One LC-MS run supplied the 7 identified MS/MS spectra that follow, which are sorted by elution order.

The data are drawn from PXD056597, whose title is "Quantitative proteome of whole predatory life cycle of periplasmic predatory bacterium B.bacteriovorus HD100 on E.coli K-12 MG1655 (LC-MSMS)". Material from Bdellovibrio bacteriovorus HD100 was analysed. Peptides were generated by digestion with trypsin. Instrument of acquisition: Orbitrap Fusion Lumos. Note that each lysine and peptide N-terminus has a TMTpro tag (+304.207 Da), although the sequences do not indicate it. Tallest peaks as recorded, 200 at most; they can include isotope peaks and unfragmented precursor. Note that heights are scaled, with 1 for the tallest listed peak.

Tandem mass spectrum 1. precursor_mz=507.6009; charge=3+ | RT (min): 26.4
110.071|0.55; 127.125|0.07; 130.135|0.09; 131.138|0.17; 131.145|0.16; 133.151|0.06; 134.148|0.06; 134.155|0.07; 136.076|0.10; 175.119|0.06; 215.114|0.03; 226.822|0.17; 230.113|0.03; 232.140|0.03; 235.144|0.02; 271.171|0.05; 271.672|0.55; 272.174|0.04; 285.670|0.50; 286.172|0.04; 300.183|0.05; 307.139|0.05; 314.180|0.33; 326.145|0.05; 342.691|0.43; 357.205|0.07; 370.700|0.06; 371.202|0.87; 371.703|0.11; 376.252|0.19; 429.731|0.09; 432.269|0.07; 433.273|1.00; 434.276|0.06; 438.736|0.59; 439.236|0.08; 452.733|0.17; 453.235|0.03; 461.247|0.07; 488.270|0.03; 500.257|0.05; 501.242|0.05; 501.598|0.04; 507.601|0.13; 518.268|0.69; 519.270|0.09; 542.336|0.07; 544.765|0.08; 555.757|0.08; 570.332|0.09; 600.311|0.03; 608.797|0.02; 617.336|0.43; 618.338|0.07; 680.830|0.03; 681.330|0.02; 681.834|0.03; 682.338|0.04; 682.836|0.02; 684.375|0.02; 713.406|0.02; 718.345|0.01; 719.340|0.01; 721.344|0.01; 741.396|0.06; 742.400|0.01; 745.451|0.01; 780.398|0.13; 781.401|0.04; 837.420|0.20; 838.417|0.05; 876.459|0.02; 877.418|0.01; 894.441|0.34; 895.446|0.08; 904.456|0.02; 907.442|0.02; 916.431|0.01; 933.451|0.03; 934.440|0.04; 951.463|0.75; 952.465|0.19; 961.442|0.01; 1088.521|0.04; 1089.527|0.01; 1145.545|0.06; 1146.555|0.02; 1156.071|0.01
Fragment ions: 110.071 -> imm(H), 127.125 -> reporter ion, 130.135 -> reporter ion, 131.138 -> reporter ion, 131.145 -> reporter ion, 133.151 -> reporter ion, 134.148 -> reporter ion, 134.155 -> reporter ion, 136.076 -> imm(Y), 175.119 -> y1, 215.114 -> y2-NH3, 230.113 -> int. TQ, 232.140 -> y2, 285.670 -> b3++, 286.172 -> b3++ isotope, 314.180 -> b4++, 342.691 -> b5++, 371.202 -> b6++, 371.703 -> b6++ isotope, 376.252 -> b1, 433.273 -> b2, 434.276 -> b2 isotope, 452.733 -> b7++, 453.235 -> b7++ isotope, 461.247 -> y4, 500.257 -> y5-H2O, 501.242 -> y5-NH3, 501.598 -> precursor-H2O+++, 507.601 -> precursor+++, 518.268 -> y5, 519.270 -> y5 isotope, 542.336 -> a3, 544.765 -> y11++, 570.332 -> b3, 600.311 -> y6-NH3, 617.336 -> y6, 618.338 -> y6 isotope, 684.375 -> b5, 713.406 -> a6, 741.396 -> b6, 742.400 -> b6 isotope, 780.398 -> y7, 781.401 -> y7 isotope, 837.420 -> y8, 838.417 -> y8 isotope, 876.459 -> a7, 877.418 -> y9-NH3, 894.441 -> y9, 895.446 -> y9 isotope, 904.456 -> b7, 933.451 -> y10-H2O, 934.440 -> y10-NH3, 951.463 -> y10, 952.465 -> y10 isotope, 1088.521 -> y11, 1089.527 -> y11 isotope, 1145.545 -> y12, 1146.555 -> y12 isotope
Leading candidate: AGHGGGYVGTQGR - very strong, 99%
Molecular formula: C58[13C]7H102N20[15N]2O20
Theoretical neutral mass: 1519.7816 Da
Error: -0.5 ppm

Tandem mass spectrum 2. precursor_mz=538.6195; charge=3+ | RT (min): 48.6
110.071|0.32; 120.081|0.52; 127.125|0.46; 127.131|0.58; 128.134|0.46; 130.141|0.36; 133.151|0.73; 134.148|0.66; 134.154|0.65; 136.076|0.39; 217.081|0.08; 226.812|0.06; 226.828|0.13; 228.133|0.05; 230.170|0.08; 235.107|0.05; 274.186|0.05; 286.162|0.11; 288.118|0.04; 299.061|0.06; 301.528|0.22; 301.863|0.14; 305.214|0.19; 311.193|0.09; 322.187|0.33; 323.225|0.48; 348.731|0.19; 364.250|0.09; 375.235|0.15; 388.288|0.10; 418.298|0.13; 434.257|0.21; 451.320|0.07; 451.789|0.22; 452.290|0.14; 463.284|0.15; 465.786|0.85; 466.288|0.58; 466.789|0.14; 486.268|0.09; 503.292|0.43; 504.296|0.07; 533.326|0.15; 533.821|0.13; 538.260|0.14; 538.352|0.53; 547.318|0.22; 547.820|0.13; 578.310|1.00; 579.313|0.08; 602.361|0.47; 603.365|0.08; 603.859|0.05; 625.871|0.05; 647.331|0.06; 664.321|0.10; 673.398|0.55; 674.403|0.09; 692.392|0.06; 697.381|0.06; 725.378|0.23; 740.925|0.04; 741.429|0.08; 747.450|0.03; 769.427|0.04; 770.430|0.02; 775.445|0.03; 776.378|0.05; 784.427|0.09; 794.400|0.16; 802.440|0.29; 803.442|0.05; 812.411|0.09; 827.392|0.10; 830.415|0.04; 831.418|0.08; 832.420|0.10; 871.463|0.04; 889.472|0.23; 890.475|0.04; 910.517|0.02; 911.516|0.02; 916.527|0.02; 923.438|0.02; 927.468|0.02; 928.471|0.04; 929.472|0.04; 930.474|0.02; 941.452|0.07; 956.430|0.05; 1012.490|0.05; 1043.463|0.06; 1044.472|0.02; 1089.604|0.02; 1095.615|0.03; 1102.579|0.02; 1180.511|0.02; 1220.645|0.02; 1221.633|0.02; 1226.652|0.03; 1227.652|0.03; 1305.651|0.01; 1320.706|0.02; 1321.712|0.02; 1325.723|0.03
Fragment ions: 120.081 -> imm(F), 127.125 -> reporter ion, 127.131 -> reporter ion, 128.134 -> reporter ion, 130.141 -> reporter ion, 133.151 -> reporter ion, 134.148 -> reporter ion, 134.154 -> reporter ion, 217.081 -> int. SE, 228.133 -> int. VQ, 235.107 -> int. FS, 274.186 -> y2, 288.118 -> int. SEA, 305.214 -> tag ion, 364.250 -> a1, 375.235 -> y3, 463.284 -> b2, 486.268 -> y4-NH3, 503.292 -> y4, 504.296 -> y4 isotope, 578.310 -> b3, 579.313 -> b3 isotope, 602.361 -> y5, 603.365 -> y5 isotope, 673.398 -> y6, 674.403 -> y6 isotope, 697.381 -> a4, 725.378 -> b4, 784.427 -> y7-H2O, 794.400 -> b5-H2O, 802.440 -> y7, 803.442 -> y7 isotope, 812.411 -> b5, 871.463 -> y8-H2O, 889.472 -> y8, 890.475 -> y8 isotope, 923.438 -> b6-H2O, 941.452 -> b6, 1012.490 -> b7
Leading candidate: SADFSEAVQTVR - very strong, 99%
Molecular formula: C63[13C]7H113N17[15N]2O24
Theoretical neutral mass: 1612.8381 Da
Error: -0.9 ppm

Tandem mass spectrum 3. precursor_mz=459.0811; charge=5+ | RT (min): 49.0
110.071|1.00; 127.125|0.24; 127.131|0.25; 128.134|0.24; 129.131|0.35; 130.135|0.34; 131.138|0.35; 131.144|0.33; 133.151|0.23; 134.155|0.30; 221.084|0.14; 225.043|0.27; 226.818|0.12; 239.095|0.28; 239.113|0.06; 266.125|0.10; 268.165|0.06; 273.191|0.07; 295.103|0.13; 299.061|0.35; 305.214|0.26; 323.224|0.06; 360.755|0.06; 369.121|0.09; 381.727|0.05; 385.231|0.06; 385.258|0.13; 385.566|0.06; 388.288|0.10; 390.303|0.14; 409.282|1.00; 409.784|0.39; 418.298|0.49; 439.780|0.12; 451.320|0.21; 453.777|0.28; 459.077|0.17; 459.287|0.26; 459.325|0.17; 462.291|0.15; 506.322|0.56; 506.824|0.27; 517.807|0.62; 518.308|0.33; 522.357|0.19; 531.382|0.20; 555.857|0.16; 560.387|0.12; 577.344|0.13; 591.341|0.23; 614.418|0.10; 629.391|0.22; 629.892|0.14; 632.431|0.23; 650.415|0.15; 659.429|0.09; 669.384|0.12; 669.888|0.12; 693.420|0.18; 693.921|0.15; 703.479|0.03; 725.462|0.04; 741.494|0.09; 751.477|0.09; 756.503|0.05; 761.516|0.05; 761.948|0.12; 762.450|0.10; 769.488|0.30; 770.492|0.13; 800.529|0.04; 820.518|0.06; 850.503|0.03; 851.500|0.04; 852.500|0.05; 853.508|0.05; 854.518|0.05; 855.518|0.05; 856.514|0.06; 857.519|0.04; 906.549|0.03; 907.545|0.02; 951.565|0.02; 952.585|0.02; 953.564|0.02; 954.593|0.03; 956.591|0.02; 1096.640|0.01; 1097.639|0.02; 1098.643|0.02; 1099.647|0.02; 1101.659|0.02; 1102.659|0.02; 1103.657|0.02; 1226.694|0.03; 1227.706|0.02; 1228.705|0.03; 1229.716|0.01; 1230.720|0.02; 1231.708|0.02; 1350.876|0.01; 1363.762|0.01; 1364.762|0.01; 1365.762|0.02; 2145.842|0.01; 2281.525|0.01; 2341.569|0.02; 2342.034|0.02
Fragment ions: 110.071 -> imm(H), 127.125 -> reporter ion, 127.131 -> reporter ion, 128.134 -> reporter ion, 129.131 -> reporter ion, 130.135 -> reporter ion, 131.138 -> reporter ion, 131.144 -> reporter ion, 133.151 -> reporter ion, 134.155 -> reporter ion, 239.113 -> int. TH, 266.125 -> int. HQ, 273.191 -> y4+++, 305.214 -> tag ion, 360.755 -> y3++, 390.303 -> a1, 409.282 -> y4++, 409.784 -> y4++ isotope, 418.298 -> b1, 451.320 -> y1, 453.777 -> b5++, 459.077 -> precursor^5, 506.322 -> y6++, 506.824 -> y6++ isotope, 517.807 -> b6++, 518.308 -> b6++ isotope, 531.382 -> b2, 555.857 -> y7++, 591.341 -> b7++, 614.418 -> b3-H2O, 629.391 -> y8++, 629.892 -> y8++ isotope, 632.431 -> b3, 669.384 -> b9++, 669.888 -> b9++ isotope, 693.420 -> y9++, 693.921 -> y9++ isotope, 703.479 -> y3-NH3, 741.494 -> a4, 751.477 -> b4-H2O, 761.948 -> y10++, 762.450 -> y10++ isotope, 769.488 -> b4, 770.492 -> b4 isotope, 800.529 -> y4-NH3, 906.549 -> b5, 907.545 -> b5 isotope
Leading candidate: ILTHHQFVGHPLRK - very strong, 99%
Molecular formula: C94[13C]14H173N27[15N]4O23
Theoretical neutral mass: 2290.3672 Da
Error: +0.8 ppm

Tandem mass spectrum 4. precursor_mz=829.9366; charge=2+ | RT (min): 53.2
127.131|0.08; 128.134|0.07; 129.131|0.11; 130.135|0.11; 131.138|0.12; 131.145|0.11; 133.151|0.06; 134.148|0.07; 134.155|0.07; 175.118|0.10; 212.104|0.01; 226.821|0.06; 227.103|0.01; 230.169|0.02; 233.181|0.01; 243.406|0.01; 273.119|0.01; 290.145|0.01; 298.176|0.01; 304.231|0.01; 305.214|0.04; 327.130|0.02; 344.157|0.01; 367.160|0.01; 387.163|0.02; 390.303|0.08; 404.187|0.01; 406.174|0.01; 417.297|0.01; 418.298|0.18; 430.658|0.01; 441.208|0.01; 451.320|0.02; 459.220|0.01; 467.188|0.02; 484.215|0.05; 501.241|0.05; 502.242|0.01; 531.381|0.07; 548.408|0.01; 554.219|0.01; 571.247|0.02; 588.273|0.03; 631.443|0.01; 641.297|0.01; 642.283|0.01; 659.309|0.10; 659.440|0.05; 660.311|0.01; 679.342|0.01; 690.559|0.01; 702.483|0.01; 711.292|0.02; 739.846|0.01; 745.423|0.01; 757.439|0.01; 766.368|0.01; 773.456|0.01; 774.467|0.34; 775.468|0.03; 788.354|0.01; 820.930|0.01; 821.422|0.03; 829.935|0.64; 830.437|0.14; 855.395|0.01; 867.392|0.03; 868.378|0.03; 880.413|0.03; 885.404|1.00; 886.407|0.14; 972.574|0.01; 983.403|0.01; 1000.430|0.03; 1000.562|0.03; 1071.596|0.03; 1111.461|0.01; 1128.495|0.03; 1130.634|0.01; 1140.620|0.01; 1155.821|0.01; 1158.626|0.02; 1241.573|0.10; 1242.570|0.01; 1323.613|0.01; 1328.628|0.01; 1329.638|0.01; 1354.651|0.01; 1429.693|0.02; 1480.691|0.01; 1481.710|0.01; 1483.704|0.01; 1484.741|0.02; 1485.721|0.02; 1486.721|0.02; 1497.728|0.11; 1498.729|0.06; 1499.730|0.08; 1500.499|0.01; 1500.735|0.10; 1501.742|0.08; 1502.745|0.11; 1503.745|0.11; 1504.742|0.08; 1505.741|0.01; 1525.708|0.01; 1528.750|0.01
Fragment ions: 127.131 -> reporter ion, 128.134 -> reporter ion, 129.131 -> reporter ion, 130.135 -> reporter ion, 131.138 -> reporter ion, 131.145 -> reporter ion, 133.151 -> reporter ion, 134.148 -> reporter ion, 134.155 -> reporter ion, 175.118 -> y1, 212.104 -> int. PN, 227.103 -> int. PE, 273.119 -> y2-NH3, 290.145 -> y2, 305.214 -> tag ion, 327.130 -> int. PND, 387.163 -> y3-NH3, 390.303 -> a1, 404.187 -> y3, 418.298 -> b1, 484.215 -> y4-NH3, 501.241 -> y4, 502.242 -> y4 isotope, 531.381 -> b2, 571.247 -> y5-NH3, 588.273 -> y5, 631.443 -> a3, 641.297 -> y6-H2O, 642.283 -> y6-NH3, 659.309 -> y6, 659.440 -> b3, 660.311 -> y6 isotope, 757.439 -> b4-NH3, 774.467 -> b4, 775.468 -> b4 isotope, 788.354 -> y7, 820.930 -> precursor-H2O++, 821.422 -> precursor-NH3++, 829.935 -> precursor++, 830.437 -> precursor++ isotope, 867.392 -> y8-H2O, 868.378 -> y8-NH3, 885.404 -> y8, 886.407 -> y8 isotope, 983.403 -> y9-NH3, 1000.430 -> y9, 1000.562 -> b6, 1071.596 -> b7, 1111.461 -> y10-NH3, 1128.495 -> y10, 1130.634 -> a8, 1140.620 -> b8-H2O, 1158.626 -> b8, 1241.573 -> y11, 1242.570 -> y11 isotope, 1484.741 -> b11
Leading candidate: ILQDPEASPNDR - very strong, 99%
Molecular formula: C64[13C]7H116N18[15N]2O25
Theoretical neutral mass: 1657.8596 Da
Error: -0.6 ppm

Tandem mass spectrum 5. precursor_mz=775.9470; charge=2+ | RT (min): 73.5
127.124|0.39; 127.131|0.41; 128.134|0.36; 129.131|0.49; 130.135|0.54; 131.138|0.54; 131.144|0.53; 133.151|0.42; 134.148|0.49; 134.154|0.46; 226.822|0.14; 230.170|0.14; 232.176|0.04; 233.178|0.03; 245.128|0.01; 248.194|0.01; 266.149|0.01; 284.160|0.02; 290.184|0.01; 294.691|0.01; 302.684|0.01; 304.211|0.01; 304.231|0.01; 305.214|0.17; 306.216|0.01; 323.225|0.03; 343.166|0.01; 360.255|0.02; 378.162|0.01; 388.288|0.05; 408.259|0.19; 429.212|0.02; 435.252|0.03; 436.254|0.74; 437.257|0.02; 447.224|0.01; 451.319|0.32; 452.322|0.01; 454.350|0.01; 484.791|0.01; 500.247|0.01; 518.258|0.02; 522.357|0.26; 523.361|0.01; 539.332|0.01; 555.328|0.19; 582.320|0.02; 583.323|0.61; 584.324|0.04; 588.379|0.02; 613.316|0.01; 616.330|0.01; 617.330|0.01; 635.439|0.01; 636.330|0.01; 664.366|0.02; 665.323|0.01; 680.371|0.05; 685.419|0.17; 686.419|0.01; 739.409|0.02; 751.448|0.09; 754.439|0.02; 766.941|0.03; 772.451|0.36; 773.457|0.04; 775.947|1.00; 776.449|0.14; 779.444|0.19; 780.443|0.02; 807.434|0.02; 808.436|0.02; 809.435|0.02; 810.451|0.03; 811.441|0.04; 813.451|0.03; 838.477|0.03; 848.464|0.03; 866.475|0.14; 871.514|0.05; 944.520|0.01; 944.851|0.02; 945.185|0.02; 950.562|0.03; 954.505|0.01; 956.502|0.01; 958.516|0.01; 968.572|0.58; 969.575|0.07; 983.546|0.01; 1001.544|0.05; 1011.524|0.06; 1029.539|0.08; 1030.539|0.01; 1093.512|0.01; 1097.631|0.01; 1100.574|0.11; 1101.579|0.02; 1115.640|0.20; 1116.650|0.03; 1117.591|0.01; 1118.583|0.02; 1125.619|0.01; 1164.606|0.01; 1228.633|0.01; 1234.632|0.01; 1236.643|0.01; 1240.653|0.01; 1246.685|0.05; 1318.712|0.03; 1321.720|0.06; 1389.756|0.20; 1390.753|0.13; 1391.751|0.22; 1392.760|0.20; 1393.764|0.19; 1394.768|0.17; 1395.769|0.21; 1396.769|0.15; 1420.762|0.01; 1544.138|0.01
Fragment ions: 127.124 -> reporter ion, 127.131 -> reporter ion, 128.134 -> reporter ion, 129.131 -> reporter ion, 130.135 -> reporter ion, 131.138 -> reporter ion, 131.144 -> reporter ion, 133.151 -> reporter ion, 134.148 -> reporter ion, 134.154 -> reporter ion, 245.128 -> int. FP, 266.149 -> int. PVS-H2O, 284.160 -> int. PVS, 305.214 -> tag ion, 306.216 -> tag ion isotope, 408.259 -> a1, 436.254 -> b1, 437.257 -> b1 isotope, 447.224 -> int. PVSY, 451.319 -> y1, 452.322 -> y1 isotope, 484.791 -> y6++, 518.258 -> int. PVSYA, 522.357 -> y2, 523.361 -> y2 isotope, 555.328 -> a2, 583.323 -> b2, 584.324 -> b2 isotope, 680.371 -> b3, 685.419 -> y3, 686.419 -> y3 isotope, 751.448 -> a4, 754.439 -> y4-H2O, 766.941 -> precursor-H2O++, 772.451 -> y4, 773.457 -> y4 isotope, 775.947 -> precursor++, 776.449 -> precursor++ isotope, 779.444 -> b4, 780.443 -> b4 isotope, 838.477 -> a5, 848.464 -> b5-H2O, 866.475 -> b5, 871.514 -> y5, 950.562 -> y6-H2O, 968.572 -> y6, 969.575 -> y6 isotope, 1001.544 -> a6, 1011.524 -> b6-H2O, 1029.539 -> b6, 1030.539 -> b6 isotope, 1097.631 -> y7-H2O, 1100.574 -> b7, 1101.579 -> b7 isotope, 1115.640 -> y7, 1116.650 -> y7 isotope
Leading candidate: MFPVSYAK - very strong, 99%
Molecular formula: C61[13C]14H117N11[15N]4O17S
Theoretical neutral mass: 1549.8824 Da
Error: -1.9 ppm

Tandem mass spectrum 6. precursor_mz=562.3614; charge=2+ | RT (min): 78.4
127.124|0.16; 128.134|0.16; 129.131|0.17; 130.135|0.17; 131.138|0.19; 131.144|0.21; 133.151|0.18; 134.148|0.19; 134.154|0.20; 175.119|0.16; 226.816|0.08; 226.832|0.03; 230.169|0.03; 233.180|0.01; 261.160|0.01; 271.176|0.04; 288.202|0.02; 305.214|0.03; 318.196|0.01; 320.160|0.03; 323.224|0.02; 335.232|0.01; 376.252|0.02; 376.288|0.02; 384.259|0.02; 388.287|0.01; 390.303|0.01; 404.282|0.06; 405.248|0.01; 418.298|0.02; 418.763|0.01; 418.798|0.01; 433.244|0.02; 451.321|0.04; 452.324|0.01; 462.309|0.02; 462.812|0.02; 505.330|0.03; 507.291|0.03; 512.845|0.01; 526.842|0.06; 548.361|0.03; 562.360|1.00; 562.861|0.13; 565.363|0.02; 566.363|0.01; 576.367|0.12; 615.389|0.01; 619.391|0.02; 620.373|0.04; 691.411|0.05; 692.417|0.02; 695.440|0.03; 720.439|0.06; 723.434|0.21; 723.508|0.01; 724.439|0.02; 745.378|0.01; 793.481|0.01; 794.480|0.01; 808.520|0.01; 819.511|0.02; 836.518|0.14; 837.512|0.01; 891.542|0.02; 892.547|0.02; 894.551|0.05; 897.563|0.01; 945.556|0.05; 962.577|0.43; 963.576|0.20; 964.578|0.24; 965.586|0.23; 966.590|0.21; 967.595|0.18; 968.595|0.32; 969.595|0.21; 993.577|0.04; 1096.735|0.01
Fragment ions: 127.124 -> reporter ion, 128.134 -> reporter ion, 129.131 -> reporter ion, 130.135 -> reporter ion, 131.138 -> reporter ion, 131.144 -> reporter ion, 133.151 -> reporter ion, 134.148 -> reporter ion, 134.154 -> reporter ion, 175.119 -> y1, 271.176 -> y2-NH3, 288.202 -> y2, 305.214 -> tag ion, 320.160 -> int. TAF, 376.288 -> a1, 384.259 -> y3-NH3, 404.282 -> b1, 433.244 -> int. TAFL, 505.330 -> b2, 562.360 -> precursor++, 562.861 -> precursor++ isotope, 576.367 -> b3, 619.391 -> y5, 695.440 -> a4, 720.439 -> y6, 723.434 -> b4, 724.439 -> b4 isotope, 808.520 -> a5, 836.518 -> b5
Leading candidate: VTAFLIR - very strong, 99%
Molecular formula: C47[13C]7H91N11[15N]2O12
Theoretical neutral mass: 1122.7086 Da
Error: -0.3 ppm

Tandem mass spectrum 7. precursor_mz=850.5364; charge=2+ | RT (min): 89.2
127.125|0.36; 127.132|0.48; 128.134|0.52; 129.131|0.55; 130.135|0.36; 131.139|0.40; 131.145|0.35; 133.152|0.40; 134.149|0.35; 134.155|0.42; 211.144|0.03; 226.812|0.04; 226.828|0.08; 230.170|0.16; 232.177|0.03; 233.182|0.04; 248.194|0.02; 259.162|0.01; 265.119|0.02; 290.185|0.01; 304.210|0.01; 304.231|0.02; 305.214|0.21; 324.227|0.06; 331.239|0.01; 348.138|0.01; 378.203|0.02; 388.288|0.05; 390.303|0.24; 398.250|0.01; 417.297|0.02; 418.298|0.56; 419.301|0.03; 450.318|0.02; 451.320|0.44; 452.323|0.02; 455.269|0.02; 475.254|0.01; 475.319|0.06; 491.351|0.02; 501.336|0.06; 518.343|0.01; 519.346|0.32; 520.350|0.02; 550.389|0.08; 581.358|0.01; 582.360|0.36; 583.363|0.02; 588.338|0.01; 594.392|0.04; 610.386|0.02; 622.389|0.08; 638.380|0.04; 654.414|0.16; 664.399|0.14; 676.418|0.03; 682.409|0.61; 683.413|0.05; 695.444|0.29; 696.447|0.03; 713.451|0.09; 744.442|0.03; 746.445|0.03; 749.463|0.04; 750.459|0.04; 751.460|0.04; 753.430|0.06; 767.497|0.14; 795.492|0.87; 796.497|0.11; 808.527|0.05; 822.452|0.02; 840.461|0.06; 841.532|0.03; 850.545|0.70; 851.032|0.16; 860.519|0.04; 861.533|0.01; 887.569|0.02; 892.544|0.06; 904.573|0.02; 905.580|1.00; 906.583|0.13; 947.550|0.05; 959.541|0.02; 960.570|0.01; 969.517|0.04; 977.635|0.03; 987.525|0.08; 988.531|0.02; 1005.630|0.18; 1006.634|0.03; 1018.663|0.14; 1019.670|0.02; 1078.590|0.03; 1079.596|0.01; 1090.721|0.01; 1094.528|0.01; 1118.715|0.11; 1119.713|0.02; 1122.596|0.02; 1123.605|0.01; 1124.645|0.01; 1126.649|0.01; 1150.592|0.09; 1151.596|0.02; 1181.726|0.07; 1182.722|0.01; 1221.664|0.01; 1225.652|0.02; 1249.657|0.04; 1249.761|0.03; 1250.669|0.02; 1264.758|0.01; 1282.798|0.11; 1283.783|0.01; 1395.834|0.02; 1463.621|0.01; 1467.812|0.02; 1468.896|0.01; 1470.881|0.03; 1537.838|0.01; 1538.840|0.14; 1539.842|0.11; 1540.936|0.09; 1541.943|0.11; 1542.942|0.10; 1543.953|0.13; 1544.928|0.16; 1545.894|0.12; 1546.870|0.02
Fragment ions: 127.125 -> reporter ion, 127.132 -> reporter ion, 128.134 -> reporter ion, 129.131 -> reporter ion, 130.135 -> reporter ion, 131.139 -> reporter ion, 131.145 -> reporter ion, 133.152 -> reporter ion, 134.149 -> reporter ion, 134.155 -> reporter ion, 211.144 -> int. LP, 265.119 -> int. TY, 305.214 -> tag ion, 324.227 -> int. LPI, 378.203 -> int. TYL, 390.303 -> a1, 418.298 -> b1, 419.301 -> b1 isotope, 451.320 -> y1, 452.323 -> y1 isotope, 455.269 -> int. PIIM, 475.254 -> int. TYLP, 491.351 -> a2, 501.336 -> b2-H2O, 519.346 -> b2, 520.350 -> b2 isotope, 582.360 -> y2, 583.363 -> y2 isotope, 654.414 -> a3, 664.399 -> b3-H2O, 682.409 -> b3, 683.413 -> b3 isotope, 695.444 -> y3, 696.447 -> y3 isotope, 767.497 -> a4, 795.492 -> b4, 796.497 -> b4 isotope, 808.527 -> y4, 841.532 -> precursor-H2O++, 892.544 -> b5, 905.580 -> y5, 906.583 -> y5 isotope, 977.635 -> a6, 1005.630 -> b6, 1006.634 -> b6 isotope, 1018.663 -> y6, 1019.670 -> y6 isotope, 1090.721 -> a7, 1118.715 -> b7, 1119.713 -> b7 isotope, 1181.726 -> y7, 1182.722 -> y7 isotope, 1249.761 -> b8, 1264.758 -> y8-H2O
Leading candidate: ITYLPIIMK - very strong, 99%
Molecular formula: C69[13C]14H140N12[15N]4O18S
Theoretical neutral mass: 1699.0603 Da
Error: -1.2 ppm